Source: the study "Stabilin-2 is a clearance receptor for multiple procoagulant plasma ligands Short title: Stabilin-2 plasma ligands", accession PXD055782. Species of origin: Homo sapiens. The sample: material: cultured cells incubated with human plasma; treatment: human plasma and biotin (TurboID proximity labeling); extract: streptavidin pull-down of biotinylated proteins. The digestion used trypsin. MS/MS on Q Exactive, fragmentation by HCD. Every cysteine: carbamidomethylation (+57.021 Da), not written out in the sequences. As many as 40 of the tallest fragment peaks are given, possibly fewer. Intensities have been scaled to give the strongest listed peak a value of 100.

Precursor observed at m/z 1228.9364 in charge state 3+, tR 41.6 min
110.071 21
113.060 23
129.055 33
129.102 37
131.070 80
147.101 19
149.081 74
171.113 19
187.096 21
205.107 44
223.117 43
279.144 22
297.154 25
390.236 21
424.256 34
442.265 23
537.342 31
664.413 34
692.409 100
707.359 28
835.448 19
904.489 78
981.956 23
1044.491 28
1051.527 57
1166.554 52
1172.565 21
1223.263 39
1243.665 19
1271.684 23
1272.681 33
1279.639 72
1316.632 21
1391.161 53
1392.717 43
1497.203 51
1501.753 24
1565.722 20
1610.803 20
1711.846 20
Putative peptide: AVLGTIHPDPEIEESKQETSMILDSEKTSETAAK, probability 90%
Formula: C156H258N40O60S; Bonds covered: 16 of 33; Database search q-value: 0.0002; Protein match: Transport and Golgi organization protein 1 homolog (MIA3, Q5JRA6); Protein positions: 764-797; Protein's organism: Homo sapiens; Measured neutral mass: 3683.787 Da; Order taken from the database: A1-V2, L3-T5, P8-D9, P10-I12, S15-E18, S20-M21, S25-E26, T28-E30, T31-K34
Explained peaks: imm H at 110.071 | y1-H2O at 129.102 | b2 at 171.113 | y4 at 390.236 | b5-H2O at 424.256 | b5 at 442.265 | b6-H2O at 537.342 | a7 at 664.413 | b7 at 692.409 | y7 at 707.359 | y8 at 835.448 | b9 at 904.489 | y10 at 1051.527 | y11 at 1166.554 | parent-NH3^3 at 1223.263 | b12 at 1243.665 | y12 at 1279.639 | y25^2 at 1391.161 | y13 at 1392.717 | y27^2 at 1497.203 | b14 at 1501.753 | y28^2 at 1565.722 | y15 at 1610.803 | y16 at 1711.846